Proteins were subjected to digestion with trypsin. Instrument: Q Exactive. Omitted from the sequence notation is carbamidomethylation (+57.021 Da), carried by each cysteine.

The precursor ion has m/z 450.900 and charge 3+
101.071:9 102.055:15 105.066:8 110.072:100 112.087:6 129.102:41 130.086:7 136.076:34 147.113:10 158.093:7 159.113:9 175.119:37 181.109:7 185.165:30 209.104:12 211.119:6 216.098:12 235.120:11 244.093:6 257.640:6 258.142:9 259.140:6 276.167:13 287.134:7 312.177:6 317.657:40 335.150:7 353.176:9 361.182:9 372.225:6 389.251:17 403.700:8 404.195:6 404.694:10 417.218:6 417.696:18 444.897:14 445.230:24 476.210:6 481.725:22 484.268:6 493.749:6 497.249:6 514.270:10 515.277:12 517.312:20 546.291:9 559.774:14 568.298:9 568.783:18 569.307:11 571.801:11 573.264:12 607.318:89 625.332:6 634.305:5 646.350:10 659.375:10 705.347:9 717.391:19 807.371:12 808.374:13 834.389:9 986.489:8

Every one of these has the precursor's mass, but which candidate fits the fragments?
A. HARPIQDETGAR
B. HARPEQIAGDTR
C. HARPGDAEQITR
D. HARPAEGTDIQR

Answer: C

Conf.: almost certain
Peak identities:
immonium Q 101.071
immonium E 102.055
immonium H 110.072
immonium R-NH3 112.087
y1-NH3 158.093
y1 175.119
a2 181.109
b2 209.104
internal GDA 244.093
y2-NH3 259.140
y2 276.167
b6^2+ 317.657
b7^2+ 353.176
y3-NH3 372.225
y3 389.251
b8^2+ 417.696
p-H2O^3+ 444.897
b9^2+ 481.725
y9^2+ 493.749
y4 517.312
y10^2+ 571.801
y11^2+ 607.318
b6 634.305
y5 646.350
b7 705.347
y6 717.391
b8 834.389
y9 986.489